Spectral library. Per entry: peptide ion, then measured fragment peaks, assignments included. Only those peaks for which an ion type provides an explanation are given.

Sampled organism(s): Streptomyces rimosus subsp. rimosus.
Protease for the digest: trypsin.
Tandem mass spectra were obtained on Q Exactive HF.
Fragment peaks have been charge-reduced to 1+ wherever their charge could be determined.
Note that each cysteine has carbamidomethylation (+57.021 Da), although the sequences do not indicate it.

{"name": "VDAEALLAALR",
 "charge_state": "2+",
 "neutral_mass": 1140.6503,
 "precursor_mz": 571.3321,
 "peakList": [[84.045, 0.05, "imm E-H2O"], [86.097, 1.00, "imm L/I"], [102.056, 0.12, "imm E"], [158.093, 0.06, "y1-NH3"], [175.120, 0.41, "y1"], [187.108, 0.04, "a2"], [215.103, 0.09, "b2"], [272.124, 0.03, "int AEA"], [286.141, 0.04, "b3"], [288.204, 0.06, "y2"], [656.450, 0.05, "y6"], [727.484, 0.08, "y7"], [1042.590, 0.04, "y10"]]}
ID confidence: firm

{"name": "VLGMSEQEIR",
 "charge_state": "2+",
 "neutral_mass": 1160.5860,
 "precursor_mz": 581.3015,
 "peakList": [[143.118, 0.16, "int LG-CO"], [158.092, 0.04, "y1-NH3"], [171.113, 0.07, "int LG"], [175.120, 0.23, "y1"], [185.165, 0.40, "a2"], [213.160, 0.17, "b2"], [270.181, 0.14, "b3"], [288.203, 0.09, "y2"], [674.349, 0.09, "y5"], [761.380, 0.31, "y6"], [892.420, 0.08, "y7"], [949.442, 1.00, "y8"], [1062.527, 0.14, "y9"]]}
ID confidence: firm

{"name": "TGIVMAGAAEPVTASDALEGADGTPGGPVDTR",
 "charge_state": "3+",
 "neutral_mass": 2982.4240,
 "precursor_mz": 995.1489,
 "peakList": [[272.161, 0.09, "b3"], [276.167, 0.28, "y2"], [371.231, 0.06, "b4"], [391.194, 0.05, "y3"], [502.268, 0.03, "b5"], [571.274, 0.06, "int PVTASD"], [573.308, 0.06, "b6"], [587.320, 0.06, "y5"], [644.333, 0.04, "y6"], [683.353, 0.03, "b8-H2O"], [701.363, 0.12, "b8"], [772.403, 0.11, "b9"], [798.412, 1.00, "y8"], [883.435, 0.03, "b10-H2O"], [899.449, 0.07, "y9"], [901.445, 0.17, "b10"], [938.474, 0.03, "y10-H2O"], [956.482, 0.26, "y10"], [1071.511, 0.18, "y11"], [1097.570, 0.05, "b12"], [1142.544, 0.05, "y12"], [1181.559, 0.07, "y13-H2O"], [1199.569, 0.29, "y13"], [1251.643, 0.07, "b14-H2O"], [1310.605, 0.06, "y14-H2O"], [1328.611, 0.08, "y14"], [1356.640, 0.04, "y29++"]]}
ID confidence: firm